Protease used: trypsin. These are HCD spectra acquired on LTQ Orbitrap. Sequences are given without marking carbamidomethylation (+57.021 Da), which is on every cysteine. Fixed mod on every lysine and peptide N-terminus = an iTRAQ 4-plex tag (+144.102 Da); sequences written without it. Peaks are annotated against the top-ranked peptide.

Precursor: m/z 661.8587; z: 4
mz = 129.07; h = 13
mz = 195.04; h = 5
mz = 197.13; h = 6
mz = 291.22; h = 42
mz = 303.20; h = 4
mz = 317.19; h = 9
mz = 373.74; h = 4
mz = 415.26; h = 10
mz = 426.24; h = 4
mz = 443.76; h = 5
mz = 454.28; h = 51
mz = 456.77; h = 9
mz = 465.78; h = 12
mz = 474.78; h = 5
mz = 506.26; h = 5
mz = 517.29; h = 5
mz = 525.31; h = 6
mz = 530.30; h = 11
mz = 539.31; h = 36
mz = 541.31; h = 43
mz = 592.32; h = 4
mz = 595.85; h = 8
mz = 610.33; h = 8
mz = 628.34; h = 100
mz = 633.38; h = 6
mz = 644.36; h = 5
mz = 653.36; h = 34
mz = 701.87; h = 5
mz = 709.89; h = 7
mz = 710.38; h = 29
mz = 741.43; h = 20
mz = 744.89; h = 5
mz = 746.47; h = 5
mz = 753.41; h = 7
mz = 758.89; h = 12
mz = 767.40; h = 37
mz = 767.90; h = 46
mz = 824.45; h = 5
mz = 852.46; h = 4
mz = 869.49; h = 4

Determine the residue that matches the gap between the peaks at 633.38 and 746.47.
It works out to 113.09, which fits leucine or isoleucine (L/I) (residue mass 113.08).

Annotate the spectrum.
y1 = 291.22; y2 = 454.28; y3 = 541.31; y4 = 628.34; y5 = 741.43; y6 = 869.49; b3 = 633.38; b3++ = 317.19; b4 = 746.47; b4++ = 373.74; b6++ = 474.78; b7++ = 539.31; b8++ = 595.85; b9++ = 653.36; b10++ = 710.38; b11++ = 767.40; y4-H2O = 610.33; y6-NH3 = 852.46; y6-H2O++ = 426.24; b5-H2O++ = 415.26; b6-H2O++ = 465.78; b7-H2O++ = 530.30; b9-H2O++ = 644.36; b10-NH3++ = 701.87; b11-NH3++ = 758.89; b11++ 13C = 767.90

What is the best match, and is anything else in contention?
* SKELTTEIDNNIEQISSYK (almost certain)